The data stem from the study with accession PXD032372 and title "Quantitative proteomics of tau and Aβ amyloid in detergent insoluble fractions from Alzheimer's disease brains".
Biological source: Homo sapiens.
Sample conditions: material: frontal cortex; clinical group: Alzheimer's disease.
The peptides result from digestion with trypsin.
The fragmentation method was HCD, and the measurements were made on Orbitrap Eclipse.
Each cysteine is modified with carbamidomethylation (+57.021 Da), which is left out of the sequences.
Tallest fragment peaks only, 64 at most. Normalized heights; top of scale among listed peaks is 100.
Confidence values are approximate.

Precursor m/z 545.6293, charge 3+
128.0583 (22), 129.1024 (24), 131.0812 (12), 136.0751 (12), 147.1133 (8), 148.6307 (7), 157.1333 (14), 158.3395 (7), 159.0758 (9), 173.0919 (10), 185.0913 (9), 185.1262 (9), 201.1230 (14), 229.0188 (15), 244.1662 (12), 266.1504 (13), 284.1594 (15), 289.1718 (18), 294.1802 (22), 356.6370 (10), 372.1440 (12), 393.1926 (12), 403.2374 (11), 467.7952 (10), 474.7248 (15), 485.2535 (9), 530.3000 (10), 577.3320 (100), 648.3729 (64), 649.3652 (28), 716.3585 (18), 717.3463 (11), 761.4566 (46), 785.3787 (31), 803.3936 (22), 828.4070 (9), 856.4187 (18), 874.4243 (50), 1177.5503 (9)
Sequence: KTTAAGGESALAPSVFK
Reliability: firm
PTMs: none; Mass error: -0.9 ppm; Cleavages seen: 8 of 16; Protein: Microtubule-associated protein 2 (MAP2, P11137); Residues: 1505-1521; Species: Homo sapiens; Precursor neutral mass: 1633.866 Da; Order not fixed by the main ion series: K1-G6, G7-E8, P13-V15
Peak assignments: y(1) +K at 147.1133 | y(2) +F at 294.1802 | y(5) +PSV at 577.3320 | y(5)^2+ at 289.1718 | y(6) +A at 648.3729 | y(7) +L at 761.4566 | b(6) at 530.3000 | b(8) +GE at 716.3585 | b(9) +S at 803.3936 | b(10) +A at 874.4243 | y(1)-H2O at 129.1024 | b(9)-H2O at 785.3787 | b(9)-H2O^2+ at 393.1926 | b(10)-H2O at 856.4187 | b(11)-H2O^2+ at 485.2535 | int(SA-CO) at 131.0812 | int(SA) at 159.0758 | int(TA) at 173.0919 | int(PS) at 185.0913 | int(PSV-H2O) at 266.1504 | int(PSV) at 284.1594